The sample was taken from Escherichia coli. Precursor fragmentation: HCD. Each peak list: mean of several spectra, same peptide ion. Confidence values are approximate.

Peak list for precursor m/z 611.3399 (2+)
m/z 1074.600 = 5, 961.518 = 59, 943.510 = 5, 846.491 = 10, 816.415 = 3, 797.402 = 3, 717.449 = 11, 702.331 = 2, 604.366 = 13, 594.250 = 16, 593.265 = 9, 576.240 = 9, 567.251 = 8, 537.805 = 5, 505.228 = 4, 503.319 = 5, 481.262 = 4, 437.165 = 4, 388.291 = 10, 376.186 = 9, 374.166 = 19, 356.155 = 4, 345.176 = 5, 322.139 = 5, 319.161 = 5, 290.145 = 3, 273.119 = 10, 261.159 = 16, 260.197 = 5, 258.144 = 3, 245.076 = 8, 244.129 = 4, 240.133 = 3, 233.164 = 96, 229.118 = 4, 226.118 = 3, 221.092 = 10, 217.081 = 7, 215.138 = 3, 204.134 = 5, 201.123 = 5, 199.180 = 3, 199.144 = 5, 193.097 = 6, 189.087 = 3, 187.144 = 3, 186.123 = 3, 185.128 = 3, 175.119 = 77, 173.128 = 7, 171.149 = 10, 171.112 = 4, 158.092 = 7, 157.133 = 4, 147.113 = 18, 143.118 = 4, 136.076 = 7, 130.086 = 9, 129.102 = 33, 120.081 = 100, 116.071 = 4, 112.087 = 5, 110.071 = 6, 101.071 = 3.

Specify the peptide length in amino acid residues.
Length: 10 residues.

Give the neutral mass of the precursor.
Computed: 1220.665 Da. Method: (m/z − 1.00728) × 2.

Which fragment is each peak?
Imm-F = 120.081, y1-H2O = 129.102, y1-NH3 = 130.086, y1 = 147.113, int. LT-CO = 187.144, int. TD-CO = 189.087, int. ID-CO = 201.123, int. LT = 215.138, int. TD = 217.081, int. ID = 229.118, a2 = 233.164, int. DK = 244.129, int. DE = 245.076, y2 = 260.197, b2 = 261.159, int. TDK = 345.176, b3 = 376.186, y3 = 388.291, y8++ = 481.262, y4 = 503.319, b4 = 505.228, y9++ = 537.805, y5 = 604.366, y6 = 717.449, y7 = 846.491, y8-H2O = 943.510, y8 = 961.518, y9 = 1074.600

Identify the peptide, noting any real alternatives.
FIDELTDKLK (0.99)

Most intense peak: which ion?
The peak at m/z 120.081 is assigned to Imm-F, which represents the immonium ion of phenylalanine.

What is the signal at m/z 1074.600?
m/z 1074.600 is due to y9, that is, the last 9 residues (IDELTDKLK), charge 1+.

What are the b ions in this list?
b2, b3 and b4.